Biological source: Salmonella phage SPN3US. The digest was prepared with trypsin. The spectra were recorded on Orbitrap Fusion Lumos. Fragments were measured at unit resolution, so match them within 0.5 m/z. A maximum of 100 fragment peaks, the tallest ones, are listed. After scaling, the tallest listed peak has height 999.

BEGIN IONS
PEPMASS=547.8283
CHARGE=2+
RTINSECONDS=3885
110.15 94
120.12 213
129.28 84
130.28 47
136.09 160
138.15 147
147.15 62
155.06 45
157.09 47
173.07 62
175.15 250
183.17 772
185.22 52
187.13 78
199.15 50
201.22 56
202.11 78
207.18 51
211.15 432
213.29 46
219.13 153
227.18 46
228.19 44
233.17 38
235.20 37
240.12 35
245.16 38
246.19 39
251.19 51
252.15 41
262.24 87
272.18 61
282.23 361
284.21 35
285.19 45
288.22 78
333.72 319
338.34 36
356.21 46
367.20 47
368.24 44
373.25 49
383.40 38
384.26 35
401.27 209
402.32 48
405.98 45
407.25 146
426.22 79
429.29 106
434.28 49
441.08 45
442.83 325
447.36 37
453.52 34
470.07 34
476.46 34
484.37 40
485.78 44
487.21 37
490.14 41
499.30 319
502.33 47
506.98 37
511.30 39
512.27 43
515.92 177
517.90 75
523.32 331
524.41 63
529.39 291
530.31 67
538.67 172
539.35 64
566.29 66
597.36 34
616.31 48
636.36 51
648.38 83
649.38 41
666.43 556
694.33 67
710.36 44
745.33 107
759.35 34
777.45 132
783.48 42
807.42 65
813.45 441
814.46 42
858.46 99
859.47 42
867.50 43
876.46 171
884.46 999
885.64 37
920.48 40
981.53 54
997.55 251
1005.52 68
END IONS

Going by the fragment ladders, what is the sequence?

Given a precursor m/z of 547.8283 and a charge of 2+, the neutral mass equals 1093.642 Da.

y-ion series, C-terminus onward, starting at 19.018 (water plus a proton):
y1 175.15: +156.13 = R
y2 288.22: +113.07 = L/I
y3 401.27: +113.05 = L/I
y4 529.39: +128.12 = K/Q
y5 666.43: +137.04 = H
y6 813.45: +147.02 = F
y7 884.46: +71.01 = A
y8 997.55: +113.09 = L/I
Final y -> MH+: 97.10 = P

b series, N-terminal residue first, counted from a proton (1.007):
b2 211.15: +210.14 = perhaps L/I + P (order unknown)
b3 282.23: +71.08 = A
b4 429.29: +147.06 = F
b5 566.29: +137.00 = H
b6 694.33: +128.04 = K/Q
b7 807.42: +113.09 = L/I
b8 920.48: +113.06 = L/I
Remaining mass between the last b ion and MH+ - H2O: 156.16 = R

Calculated mass 1093.640 Da; matched peptide PLAFHQLIR. These steps cannot tell L from I or K from Q.

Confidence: 99%
Labelled peaks: 110.15 is H immonium, 120.12 is F immonium, 157.09 is y(1)-H2O, 175.15 is y(1), 183.17 is a(2), 211.15 is b(2), 282.23 is b(3), 288.22 is y(2), 333.72 is y(5)^2, 401.27 is y(3), 402.32 is y(3) isotope, 407.25 is y(6)^2, 429.29 is b(4), 442.83 is y(7)^2, 499.30 is y(8)^2, 529.39 is y(4), 530.31 is y(4) isotope, 538.67 is parent-H2O^2, 566.29 is b(5), 648.38 is y(5)-H2O, 666.43 is y(5), 694.33 is b(6), 807.42 is b(7), 813.45 is y(6), 814.46 is y(6) isotope, 867.50 is y(7)-NH3, 884.46 is y(7), 885.64 is y(7) isotope, 920.48 is b(8), 997.55 is y(8)